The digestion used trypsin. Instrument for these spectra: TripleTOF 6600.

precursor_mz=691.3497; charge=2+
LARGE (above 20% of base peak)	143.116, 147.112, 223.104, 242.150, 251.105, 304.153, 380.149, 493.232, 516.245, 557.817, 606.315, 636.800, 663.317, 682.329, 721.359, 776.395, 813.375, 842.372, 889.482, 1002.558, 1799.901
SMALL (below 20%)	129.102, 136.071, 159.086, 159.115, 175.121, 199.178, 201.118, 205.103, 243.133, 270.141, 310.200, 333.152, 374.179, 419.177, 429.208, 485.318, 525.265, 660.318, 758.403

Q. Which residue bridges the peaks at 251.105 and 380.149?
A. The separation is 129.044, consistent with glutamate (E) at residue mass 129.043.

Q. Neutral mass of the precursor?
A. First m/z − 1.00728, then × 2: 1380.685 Da.

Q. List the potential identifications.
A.
* SYELLIFPDER (almost certain)

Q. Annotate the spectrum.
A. y(1) 175.12; y(4) 516.25; y(5) 663.32; y(6) 776.40; y(7) 889.48; y(8) 1002.56; b(2) 251.11; b(3) 380.15; b(4) 493.23; b(5) 606.32; int EL 243.13

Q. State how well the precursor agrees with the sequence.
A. Computed m/z 691.3535, giving -5.6 ppm error.